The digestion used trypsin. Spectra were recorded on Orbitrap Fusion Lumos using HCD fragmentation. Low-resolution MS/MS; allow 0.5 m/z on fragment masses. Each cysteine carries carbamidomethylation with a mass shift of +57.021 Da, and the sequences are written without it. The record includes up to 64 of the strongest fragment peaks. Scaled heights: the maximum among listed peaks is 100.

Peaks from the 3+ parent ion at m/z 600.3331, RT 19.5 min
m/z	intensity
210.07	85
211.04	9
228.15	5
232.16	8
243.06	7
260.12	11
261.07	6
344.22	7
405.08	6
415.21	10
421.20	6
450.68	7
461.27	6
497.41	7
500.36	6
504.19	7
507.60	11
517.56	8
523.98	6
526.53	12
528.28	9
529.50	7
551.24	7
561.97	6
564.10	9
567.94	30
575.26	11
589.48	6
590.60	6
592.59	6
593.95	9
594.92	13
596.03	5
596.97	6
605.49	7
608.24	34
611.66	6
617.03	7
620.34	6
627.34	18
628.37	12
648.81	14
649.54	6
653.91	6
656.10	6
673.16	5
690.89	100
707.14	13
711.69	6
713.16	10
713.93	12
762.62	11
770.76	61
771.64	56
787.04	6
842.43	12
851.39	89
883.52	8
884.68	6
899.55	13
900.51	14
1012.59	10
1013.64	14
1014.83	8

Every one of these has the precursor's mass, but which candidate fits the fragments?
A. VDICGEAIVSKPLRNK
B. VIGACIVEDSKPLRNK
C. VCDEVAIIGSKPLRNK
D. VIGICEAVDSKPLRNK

C; VCDEVAIIGSKPLRNK. The number of matched b and y ions is 6 for A, 5 for B, 13 for C and 5 for D.

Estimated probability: 0.99
Peak labels: [(770.76, "y14^2+"), (627.34, "y5"), (900.51, "b8"), (648.81, "y12^2+"), (899.55, "y8"), (842.43, "y7"), (575.26, "a5"), (260.12, "b2"), (1012.59, "y9"), (713.16, "y13^2+"), (232.16, "a2"), (504.19, "b4")]